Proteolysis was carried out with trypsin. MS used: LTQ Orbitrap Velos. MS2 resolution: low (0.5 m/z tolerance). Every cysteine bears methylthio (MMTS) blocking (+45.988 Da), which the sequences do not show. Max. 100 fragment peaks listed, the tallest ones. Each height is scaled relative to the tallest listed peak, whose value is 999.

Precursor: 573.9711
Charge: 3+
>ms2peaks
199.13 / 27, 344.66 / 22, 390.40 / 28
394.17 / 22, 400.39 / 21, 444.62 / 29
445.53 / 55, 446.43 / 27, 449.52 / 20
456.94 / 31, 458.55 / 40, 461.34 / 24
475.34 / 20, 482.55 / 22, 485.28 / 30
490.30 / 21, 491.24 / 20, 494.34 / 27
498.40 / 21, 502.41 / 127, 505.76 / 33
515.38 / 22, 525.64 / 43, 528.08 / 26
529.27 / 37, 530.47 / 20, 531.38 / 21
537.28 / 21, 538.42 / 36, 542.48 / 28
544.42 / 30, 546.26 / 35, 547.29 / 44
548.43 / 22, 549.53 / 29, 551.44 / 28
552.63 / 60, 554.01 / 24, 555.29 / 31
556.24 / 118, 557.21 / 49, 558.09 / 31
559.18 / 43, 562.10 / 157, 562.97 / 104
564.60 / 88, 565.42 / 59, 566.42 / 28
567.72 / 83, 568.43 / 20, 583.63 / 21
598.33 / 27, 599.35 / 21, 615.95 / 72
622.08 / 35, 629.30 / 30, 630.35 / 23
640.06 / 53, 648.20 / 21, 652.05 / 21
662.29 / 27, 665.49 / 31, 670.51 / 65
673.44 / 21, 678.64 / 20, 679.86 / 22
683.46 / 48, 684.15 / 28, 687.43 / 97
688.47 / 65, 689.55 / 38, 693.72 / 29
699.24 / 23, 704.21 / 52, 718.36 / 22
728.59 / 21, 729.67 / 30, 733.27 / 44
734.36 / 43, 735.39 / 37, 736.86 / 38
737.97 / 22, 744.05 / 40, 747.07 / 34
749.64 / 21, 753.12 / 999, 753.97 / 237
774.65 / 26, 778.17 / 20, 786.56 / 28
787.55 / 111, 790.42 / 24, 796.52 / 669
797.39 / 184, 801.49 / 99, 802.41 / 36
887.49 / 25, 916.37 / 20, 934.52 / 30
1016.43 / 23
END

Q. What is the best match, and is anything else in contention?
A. {"KSPEICETVLEGLKK": "99%"}

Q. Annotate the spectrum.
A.
y_13^2: 753.12
y_14^2: 796.52
y_13^3: 502.41
y_5-18: 556.24
b_14^2 or y_14-18^2: 787.55
y_6: 687.43
y_5-18 M+1: 557.21
b_5: 555.29
b_8: 934.52
y_7: 786.56
y_8: 887.49

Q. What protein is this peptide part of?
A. Achaete scute target 1 (BEMITA_LOCUS9083, A0A9P0F3G1), residues 12 to 26.

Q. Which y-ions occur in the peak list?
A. y6, y7, y8, y13 and y14.

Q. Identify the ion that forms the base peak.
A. Peak m/z 753.12 -> y_13^2: the last 13 residues (PEICETVLEGLKK), charge 2+.